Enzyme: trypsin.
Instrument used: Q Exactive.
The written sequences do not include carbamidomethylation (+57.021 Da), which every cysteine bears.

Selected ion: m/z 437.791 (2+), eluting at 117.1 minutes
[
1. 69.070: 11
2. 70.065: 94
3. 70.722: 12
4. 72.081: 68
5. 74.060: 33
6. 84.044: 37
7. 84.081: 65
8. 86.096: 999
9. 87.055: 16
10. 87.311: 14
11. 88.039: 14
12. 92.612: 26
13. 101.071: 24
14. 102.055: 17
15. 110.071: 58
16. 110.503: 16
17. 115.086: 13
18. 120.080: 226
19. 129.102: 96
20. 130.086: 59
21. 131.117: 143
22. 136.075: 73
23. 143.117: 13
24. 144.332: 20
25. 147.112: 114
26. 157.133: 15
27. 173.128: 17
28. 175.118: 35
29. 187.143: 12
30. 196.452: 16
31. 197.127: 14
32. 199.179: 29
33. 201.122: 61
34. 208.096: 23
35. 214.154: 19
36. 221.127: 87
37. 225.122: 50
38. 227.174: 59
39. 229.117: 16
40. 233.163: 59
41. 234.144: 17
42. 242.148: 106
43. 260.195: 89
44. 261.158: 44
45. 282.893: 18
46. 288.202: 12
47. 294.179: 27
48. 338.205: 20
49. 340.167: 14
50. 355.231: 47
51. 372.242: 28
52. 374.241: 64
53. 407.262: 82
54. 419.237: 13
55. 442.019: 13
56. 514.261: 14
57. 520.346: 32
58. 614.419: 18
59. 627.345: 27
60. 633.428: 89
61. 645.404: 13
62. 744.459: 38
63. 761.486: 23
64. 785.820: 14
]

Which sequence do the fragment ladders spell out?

The precursor's neutral mass is 873.567 Da, given m/z 437.791 and charge 2+.

The y series is read from the C-terminus and starts from water plus a proton (19.018):
y1 147.112: +128.094 = K
y2 260.195: +113.083 = L/I
y3 407.262: +147.067 = F
y4 520.346: +113.084 = L/I
y5 633.428: +113.082 = L/I
y6 761.486: +128.058 = Q
MH+ - last y ion: 113.09 = L/I

Starting from a proton (1.007), the b series reads from the N-terminus:
b2 242.148: +241.141 = tentatively L/I + Q, order unknown
b3 355.231: +113.083 = L/I

LQLIFLK, calculated mass 873.569 Da, is the peptide that was matched. The ladders do not distinguish L from I.

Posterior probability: 95%
Explained peaks: 84.044 = imm Q-17, 84.081 = imm K-17, 86.096 = imm L/I, 101.071 = imm Q, 120.080 = imm F, 129.102 = y1-18, 130.086 = y1-17, 147.112 = y1, 199.179 = int(LI-28), 214.154 = a2, 225.122 = b2-17, 227.174 = int(LI), 233.163 = int(IF-28), 242.148 = b2, 260.195 = y2, 261.158 = int(IF), 338.205 = b3-17, 355.231 = b3, 374.241 = int(LIF), 407.262 = y3, 520.346 = y4, 633.428 = y5, 744.459 = y6-17, 761.486 = y6